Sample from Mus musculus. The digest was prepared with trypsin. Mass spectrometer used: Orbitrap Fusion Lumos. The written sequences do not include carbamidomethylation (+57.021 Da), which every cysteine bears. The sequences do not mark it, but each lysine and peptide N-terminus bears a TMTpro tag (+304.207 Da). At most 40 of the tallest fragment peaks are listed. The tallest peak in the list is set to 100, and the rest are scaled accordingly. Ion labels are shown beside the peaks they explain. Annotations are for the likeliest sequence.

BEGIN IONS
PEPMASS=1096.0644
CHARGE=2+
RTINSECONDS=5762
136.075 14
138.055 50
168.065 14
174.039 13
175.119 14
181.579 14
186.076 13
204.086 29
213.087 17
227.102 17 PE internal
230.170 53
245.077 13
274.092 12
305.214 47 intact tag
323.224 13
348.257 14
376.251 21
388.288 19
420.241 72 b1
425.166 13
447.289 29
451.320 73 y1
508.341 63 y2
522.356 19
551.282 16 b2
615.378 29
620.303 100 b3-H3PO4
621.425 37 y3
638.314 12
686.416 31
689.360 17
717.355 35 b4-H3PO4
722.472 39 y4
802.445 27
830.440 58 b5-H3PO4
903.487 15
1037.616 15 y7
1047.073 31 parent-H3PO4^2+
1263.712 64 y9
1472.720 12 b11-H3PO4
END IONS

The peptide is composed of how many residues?
Length: 14 residues.

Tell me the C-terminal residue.
Lysine, i.e. K.

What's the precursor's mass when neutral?
The expression (m/z − 1.00728) × 2 evaluates to 2190.114 Da.

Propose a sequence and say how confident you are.
1. DMS[Phospho]PLPESEVTLGK (confidence 99%)